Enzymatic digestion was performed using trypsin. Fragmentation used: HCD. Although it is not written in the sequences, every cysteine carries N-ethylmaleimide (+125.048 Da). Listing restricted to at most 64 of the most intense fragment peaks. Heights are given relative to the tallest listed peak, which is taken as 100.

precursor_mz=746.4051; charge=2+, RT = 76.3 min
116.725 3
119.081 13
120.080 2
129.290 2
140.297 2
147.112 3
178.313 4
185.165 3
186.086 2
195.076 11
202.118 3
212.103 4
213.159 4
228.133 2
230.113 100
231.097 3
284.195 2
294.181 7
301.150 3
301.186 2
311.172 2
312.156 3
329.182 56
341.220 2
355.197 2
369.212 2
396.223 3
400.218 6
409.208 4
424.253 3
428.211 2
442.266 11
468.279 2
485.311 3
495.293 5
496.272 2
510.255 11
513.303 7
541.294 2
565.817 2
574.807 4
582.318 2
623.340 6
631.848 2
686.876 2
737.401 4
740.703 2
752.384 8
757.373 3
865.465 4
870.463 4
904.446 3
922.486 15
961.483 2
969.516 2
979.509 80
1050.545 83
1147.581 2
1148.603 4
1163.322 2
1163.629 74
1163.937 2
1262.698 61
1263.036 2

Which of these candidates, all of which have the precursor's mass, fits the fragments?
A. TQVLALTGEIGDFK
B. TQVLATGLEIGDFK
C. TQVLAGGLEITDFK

Option: C; peptide: TQVLAGGLEITDFK.

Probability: 99%
Identified fragments: {"b2+": 230.113, "y10+": 1050.545, "y9+": 979.509, "y11+": 1163.629, "y12+": 1262.698, "b3+": 329.182, "y8+": 922.486, "y4+": 510.255, "b4+": 442.266, "y6+": 752.384, "y2+": 294.181, "b5+": 513.303, "y5+": 623.340, "b5-H2O+": 495.293, "y3+": 409.208, "b2-H2O+": 212.103, "y7+": 865.465, "p-H2O++": 737.401, "int VL": 213.159, "a2+": 202.118, "b3-NH3+": 312.156, "b4-H2O+": 424.253, "a5+": 485.311, "int VL-CO": 185.165, "y1+": 147.112, "Imm-F": 120.080, "y12++": 631.848, "b5-NH3+": 496.272, "y13-H2O++": 686.876, "int AGG": 186.086, "int QVL": 341.220, "int VLA": 284.195, "int QV": 228.133, "a3+": 301.186, "y11++": 582.318, "b3-H2O+": 311.172}